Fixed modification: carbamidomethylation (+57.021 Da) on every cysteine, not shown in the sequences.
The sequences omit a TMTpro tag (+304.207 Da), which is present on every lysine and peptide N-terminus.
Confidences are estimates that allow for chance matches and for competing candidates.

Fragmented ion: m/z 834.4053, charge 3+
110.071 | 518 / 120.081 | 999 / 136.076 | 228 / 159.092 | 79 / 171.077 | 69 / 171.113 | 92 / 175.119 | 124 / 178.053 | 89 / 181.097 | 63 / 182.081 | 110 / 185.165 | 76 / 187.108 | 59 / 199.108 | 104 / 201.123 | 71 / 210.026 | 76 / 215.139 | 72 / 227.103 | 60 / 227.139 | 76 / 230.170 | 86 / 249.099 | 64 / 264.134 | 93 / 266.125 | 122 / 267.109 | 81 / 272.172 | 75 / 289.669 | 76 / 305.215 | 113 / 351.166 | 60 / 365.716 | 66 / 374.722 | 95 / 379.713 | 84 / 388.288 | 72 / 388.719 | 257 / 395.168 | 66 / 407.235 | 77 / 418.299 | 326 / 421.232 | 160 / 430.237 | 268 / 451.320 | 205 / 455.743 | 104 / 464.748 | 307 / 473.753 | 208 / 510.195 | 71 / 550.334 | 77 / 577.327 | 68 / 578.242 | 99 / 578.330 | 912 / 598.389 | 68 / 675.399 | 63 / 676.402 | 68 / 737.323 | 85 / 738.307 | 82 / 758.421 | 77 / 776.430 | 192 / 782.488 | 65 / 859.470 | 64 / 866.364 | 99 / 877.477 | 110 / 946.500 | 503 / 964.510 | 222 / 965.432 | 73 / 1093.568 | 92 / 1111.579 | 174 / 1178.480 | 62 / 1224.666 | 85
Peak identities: 182.081 is y_1; 578.242 is y_4; 1178.480 is y_9; 418.299 is b_1; 578.330 is b_2; 776.430 is b_4; 877.477 is b_5; 964.510 is b_6; 1111.579 is b_7; 1224.666 is b_8; 758.421 is b_4-H2O; 859.470 is b_5-H2O; 946.500 is b_6-H2O; 1093.568 is b_7-H2O; 550.334 is a_2; 171.113 is internal PT-CO; 181.097 is internal PT-H2O; 199.108 is internal PT; 249.099 is internal EH-H2O; 266.125 is internal HQ; 267.109 is internal EH; 395.168 is internal EHQ; 510.195 is internal DEHQ; 110.071 is H immonium; 120.081 is F immonium; 136.076 is Y immonium; 305.215 is intact tag
First choice: LCPTTSFLVENLDEHQMY (secure)
Chemical formula: C104[13C]7H170N24[15N]2O35S2
Precursor error: +0.1 ppm
Intensity explained: 60%
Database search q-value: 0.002
Protein's organism: Mus musculus
Precursor neutral mass: 2500.194 Da
Specificity: one end was not made by the enzyme
Residues the ladder does not order: P3-T4, E10-E14, H15-M17

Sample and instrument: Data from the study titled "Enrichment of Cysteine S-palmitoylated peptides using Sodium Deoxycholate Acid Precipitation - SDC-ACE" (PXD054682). The study covers Acyrthosiphon pisum and Mus musculus. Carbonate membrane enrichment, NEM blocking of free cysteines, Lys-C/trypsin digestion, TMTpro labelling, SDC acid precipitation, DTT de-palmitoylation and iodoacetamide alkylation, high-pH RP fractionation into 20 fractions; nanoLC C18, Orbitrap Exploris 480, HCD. Conditions of this sample: material: tissue membrane protein fraction (pooled TMT mix of six tissues); tmt channels: kidney, heart, brain, liver, brown adipose tissue, white adipose tissue (2 replicates each), tissue mixture; extract: SDC-ACE enriched de-palmitoylated peptides; method: TMTpro labelling, high pH RP fractionation, Orbitrap Exploris 480, HCD; fraction: high pH fraction 04. Proteins were digested with trypsin. The spectra were recorded with HCD fragmentation.